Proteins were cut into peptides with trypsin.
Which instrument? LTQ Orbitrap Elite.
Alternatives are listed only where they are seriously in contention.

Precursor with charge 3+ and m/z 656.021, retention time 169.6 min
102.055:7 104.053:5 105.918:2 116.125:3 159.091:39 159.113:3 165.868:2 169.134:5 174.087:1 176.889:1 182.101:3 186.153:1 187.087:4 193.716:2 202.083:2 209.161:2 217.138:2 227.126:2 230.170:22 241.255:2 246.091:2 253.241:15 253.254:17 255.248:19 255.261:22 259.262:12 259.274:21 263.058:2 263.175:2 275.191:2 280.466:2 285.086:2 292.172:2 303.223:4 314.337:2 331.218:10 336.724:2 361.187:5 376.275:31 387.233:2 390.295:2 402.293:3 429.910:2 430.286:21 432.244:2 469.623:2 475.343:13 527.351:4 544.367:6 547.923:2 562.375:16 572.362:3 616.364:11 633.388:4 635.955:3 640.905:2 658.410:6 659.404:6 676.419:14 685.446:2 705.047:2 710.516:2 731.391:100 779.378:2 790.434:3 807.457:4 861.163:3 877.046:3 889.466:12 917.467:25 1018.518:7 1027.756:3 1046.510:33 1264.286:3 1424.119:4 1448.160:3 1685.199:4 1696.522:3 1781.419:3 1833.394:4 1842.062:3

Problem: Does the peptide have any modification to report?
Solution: Yes, modified as follows: a TMT 6/10/11-plex tag on the N-terminus and a TMT 6/10/11-plex tag on K12.

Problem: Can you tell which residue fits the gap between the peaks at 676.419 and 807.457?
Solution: Difference 131.038, in line with methionine (M) (residue mass 131.040).

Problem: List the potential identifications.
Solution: (+229.16)-TVWDWELMNSVK(+229.16) (0.99)

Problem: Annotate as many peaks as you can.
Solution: b4 = 731.391 | imm(W) = 159.091 | b6 = 1046.510 | y1 = 376.275 | b5 = 917.467 | cleaved tag = 230.170 | b2 = 430.286 | y3 = 562.375 | y4 = 676.419 | y2 = 475.343 | b3 = 616.364 | b1 = 331.218 | a6 = 1018.518 | imm(E) = 102.055 | y4-H2O = 658.410 | y3-H2O = 544.367 | imm(M) = 104.053 | y5 = 807.457 | a1 = 303.223 | y5-NH3 = 790.434 | a2 = 402.293 | internal MN = 246.091 | internal NS = 202.083 | internal NS-CO = 174.087

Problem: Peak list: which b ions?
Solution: b1, b2, b3, b4, b5 and b6.

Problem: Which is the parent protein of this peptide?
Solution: Heat shock protein 90kDa beta (MGAL_10B072105, A0A8B6BR27), residues 339 to 350; number of other genes with the same peptide: 1.

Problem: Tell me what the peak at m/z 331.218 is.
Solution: m/z 331.218 represents b1, namely the first residue (T), charge 1+.

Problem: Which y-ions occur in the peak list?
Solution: y1, y2, y3, y4 and y5.